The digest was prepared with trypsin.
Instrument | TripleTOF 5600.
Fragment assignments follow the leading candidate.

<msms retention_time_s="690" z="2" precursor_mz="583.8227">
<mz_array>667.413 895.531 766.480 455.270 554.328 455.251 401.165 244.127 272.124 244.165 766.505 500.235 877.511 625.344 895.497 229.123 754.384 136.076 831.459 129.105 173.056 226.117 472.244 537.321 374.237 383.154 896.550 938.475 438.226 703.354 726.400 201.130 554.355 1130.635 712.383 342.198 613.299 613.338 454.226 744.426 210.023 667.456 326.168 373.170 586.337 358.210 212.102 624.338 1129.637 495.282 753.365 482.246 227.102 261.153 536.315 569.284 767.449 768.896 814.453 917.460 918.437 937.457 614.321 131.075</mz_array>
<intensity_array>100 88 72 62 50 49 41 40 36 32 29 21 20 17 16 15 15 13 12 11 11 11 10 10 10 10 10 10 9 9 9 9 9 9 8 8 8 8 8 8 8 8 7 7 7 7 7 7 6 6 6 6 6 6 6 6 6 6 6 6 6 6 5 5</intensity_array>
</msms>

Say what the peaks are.
244.165 y2 +PK, 358.210 y3 +N, 554.328 y5 +VP, 667.413 y6 +I, 766.480 y7 +V, 895.531 y8 +E, 173.056 b2 +DG, 272.124 b3 +V, 401.165 b4 +E, 500.235 b5 +V, 712.383 b7 +IV, 877.511 y8-18, 383.154 b4-18, 244.127 a3, 373.170 a4, 212.102 internal PN

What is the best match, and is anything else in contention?
- DGVEVIVPNPK: 0.99

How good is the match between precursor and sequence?
The error is -2.9 ppm, given a calculated m/z of 583.8244.